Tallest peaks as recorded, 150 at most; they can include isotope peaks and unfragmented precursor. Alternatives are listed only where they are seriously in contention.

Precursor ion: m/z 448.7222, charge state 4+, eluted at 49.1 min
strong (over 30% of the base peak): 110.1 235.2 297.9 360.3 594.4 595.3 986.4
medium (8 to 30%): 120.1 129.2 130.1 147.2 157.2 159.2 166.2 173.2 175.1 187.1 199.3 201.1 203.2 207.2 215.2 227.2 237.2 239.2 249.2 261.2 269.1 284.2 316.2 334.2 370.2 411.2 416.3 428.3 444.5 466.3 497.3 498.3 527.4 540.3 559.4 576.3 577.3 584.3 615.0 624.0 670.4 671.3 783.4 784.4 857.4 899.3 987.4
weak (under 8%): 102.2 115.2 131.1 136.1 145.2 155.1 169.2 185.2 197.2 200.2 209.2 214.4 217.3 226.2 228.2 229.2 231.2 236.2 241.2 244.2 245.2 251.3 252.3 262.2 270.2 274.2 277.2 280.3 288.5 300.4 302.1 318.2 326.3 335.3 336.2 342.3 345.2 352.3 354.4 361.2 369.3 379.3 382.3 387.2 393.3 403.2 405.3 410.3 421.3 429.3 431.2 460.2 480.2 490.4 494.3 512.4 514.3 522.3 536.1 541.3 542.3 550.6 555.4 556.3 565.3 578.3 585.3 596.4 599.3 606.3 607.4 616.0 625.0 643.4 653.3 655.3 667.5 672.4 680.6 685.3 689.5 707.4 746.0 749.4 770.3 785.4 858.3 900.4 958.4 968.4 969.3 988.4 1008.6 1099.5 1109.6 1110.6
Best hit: VSDIMHTGDEIPHVNK (near certain)
PTMs: none
Molecular formula: C76H122N22O26S
Calculated monoisotopic mass: 1790.8621 Da
Matched intensity: 35%
Bonds covered: 11 of 15
Assigned peaks: y1 at 147.2, y2 at 261.2, y3 at 360.3, y4 at 497.3, y4(2+) at 249.2, y5 at 594.4, y5(2+) at 297.9, y6 at 707.4, y9 at 1008.6, y10 at 1109.6, y11(2+) at 624.0, b2 at 187.1, b3 at 302.1, b7 at 784.4, y1-H2O at 129.2, y5-H2O at 576.3, y5-NH3 at 577.3, b3-H2O at 284.2, a2 at 159.2, precursor-H2O(4+) at 444.5, imm. H at 110.1, y3 isotope at 361.2, y4 isotope at 498.3, y5-NH3 isotope at 578.3, y5 isotope at 595.3, b7 isotope at 785.4, y10 isotope at 1110.6

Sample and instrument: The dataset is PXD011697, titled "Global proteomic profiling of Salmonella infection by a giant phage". Digestion: trypsin. Spectra from Orbitrap Fusion Lumos. Low-resolution MS/MS; allow 0.5 m/z on fragment masses.